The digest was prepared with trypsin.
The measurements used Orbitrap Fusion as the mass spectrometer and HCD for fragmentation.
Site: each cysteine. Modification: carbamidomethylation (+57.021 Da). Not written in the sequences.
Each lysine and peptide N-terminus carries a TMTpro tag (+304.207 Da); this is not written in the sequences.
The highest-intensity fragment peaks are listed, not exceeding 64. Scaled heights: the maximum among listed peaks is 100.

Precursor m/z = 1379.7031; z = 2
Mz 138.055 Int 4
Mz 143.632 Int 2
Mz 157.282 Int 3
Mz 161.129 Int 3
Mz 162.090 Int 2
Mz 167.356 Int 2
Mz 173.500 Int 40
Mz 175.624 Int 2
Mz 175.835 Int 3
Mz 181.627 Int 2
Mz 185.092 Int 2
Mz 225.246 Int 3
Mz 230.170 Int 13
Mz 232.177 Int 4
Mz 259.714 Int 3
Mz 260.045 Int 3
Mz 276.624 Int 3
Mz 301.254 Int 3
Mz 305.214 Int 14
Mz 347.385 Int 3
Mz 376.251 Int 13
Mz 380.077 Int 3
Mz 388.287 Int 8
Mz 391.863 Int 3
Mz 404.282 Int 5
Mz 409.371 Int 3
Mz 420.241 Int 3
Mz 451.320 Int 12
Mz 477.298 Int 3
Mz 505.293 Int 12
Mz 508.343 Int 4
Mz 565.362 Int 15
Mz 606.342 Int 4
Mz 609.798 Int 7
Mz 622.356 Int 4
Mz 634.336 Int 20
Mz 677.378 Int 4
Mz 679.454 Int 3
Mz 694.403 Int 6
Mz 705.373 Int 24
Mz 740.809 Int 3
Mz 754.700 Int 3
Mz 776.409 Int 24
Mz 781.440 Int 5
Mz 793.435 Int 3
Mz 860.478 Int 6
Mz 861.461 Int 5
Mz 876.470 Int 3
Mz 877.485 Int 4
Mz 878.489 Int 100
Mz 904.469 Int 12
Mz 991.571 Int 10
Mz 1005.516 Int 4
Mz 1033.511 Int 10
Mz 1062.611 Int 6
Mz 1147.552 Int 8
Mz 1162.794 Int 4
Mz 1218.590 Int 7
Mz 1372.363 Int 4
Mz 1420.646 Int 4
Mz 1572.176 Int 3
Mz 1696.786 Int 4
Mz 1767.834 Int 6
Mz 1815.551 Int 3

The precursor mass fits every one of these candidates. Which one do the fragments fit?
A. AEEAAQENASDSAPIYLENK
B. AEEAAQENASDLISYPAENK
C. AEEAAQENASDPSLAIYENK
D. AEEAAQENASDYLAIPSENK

Chosen: D (AEEAAQENASDYLAIPSENK). b and y ions matched to peaks: 13 for A, 13 for B, 13 for C and 19 for D.

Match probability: 99%
Peak annotations:
  878.489 y5+
  705.373 b4+
  776.409 b5+
  634.336 b3+
  565.362 y2+
  305.214 tag ion
  376.251 b1+
  904.469 b6+
  505.293 b2+
  451.320 y1+
  1033.511 b7+
  991.571 y6+
  1147.552 b8+
  1218.590 b9+
  860.478 y5-H2O+
  694.403 y3+
  1062.611 y7+
  1767.834 b14+
  861.461 y5-NH3+
  781.440 y4+
  1420.646 b11+
  1696.786 b13+
  606.342 a3+
  677.378 y3-NH3+
  1005.516 a7+
  876.470 a6+
  477.298 a2+
  185.092 int(PS)